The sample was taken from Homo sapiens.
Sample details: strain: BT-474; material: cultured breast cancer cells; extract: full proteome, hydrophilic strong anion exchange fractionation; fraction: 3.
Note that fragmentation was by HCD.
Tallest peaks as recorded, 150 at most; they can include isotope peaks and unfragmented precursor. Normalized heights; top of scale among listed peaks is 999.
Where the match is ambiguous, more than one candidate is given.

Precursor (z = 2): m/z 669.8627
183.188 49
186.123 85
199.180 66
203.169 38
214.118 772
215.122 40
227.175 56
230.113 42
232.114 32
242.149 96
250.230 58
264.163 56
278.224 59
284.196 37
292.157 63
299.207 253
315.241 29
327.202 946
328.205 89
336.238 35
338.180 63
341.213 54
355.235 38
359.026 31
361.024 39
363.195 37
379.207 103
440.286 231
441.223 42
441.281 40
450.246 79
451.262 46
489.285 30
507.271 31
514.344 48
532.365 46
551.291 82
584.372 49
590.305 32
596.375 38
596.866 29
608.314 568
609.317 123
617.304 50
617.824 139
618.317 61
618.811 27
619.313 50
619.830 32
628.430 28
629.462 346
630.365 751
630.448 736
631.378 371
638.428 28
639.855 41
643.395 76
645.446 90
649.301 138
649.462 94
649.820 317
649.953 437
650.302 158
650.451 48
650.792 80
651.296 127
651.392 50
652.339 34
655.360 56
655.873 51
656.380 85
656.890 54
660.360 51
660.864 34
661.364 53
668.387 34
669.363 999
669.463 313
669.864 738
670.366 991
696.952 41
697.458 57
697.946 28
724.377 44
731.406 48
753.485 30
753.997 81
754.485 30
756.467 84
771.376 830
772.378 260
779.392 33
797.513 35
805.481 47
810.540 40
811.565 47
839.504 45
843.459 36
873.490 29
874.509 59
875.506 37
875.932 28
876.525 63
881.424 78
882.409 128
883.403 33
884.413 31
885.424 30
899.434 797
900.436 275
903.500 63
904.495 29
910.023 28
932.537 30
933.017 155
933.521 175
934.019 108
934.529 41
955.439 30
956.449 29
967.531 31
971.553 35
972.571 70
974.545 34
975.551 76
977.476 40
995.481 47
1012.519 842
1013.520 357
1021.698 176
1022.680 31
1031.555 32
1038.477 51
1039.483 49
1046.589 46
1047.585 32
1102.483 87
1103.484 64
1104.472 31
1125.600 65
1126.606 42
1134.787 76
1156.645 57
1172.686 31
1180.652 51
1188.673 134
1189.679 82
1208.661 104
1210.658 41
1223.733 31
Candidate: [+43.0058]-GLILQYGTAGFR
Estimated confidence: 99%
Other candidates: nothing close
Modifications: carbamylation on the N-terminus | Formula: C61H95N17O17 | Calculated mass: 1337.7092 Da | Mass error: +1.2 ppm | Protein match: Phosphoacetylglucosamine mutase (PGM3, O95394) | Position in protein: 18-29 | Taxon: Homo sapiens | Precursor neutral mass: 1337.711 Da
Marked peaks:
| m/z | ion |
|---|---|
| 379.207 | y3 |
| 450.246 | y4 |
| 551.291 | y5 |
| 608.314 | y6 |
| 771.376 | y7 |
| 899.434 | y8 |
| 1012.519 | y9 |
| 1125.600 | y10 |
| 214.118 | b2 |
| 327.202 | b3 |
| 440.286 | b4 |
| 731.406 | b6 |
| 590.305 | y6-H2O |
| 881.424 | y8-H2O |
| 882.409 | y8-NH3 |
| 186.123 | a2 |
| 299.207 | a3 |
| 669.864 | prec 2+ |
| 199.180 | internal LI-CO |
| 227.175 | internal LI |
| 230.113 | internal GTA |
| 242.149 | internal LQ |
| 355.235 | internal ILQ |
| 215.122 | b2 isotope |
| 328.205 | b3 isotope |
| 609.317 | y6 isotope |
| 670.366 | prec 2+ isotope |
| 772.378 | y7 isotope |
| 900.436 | y8 isotope |
| 1013.520 | y9 isotope |
| 1126.606 | y10 isotope |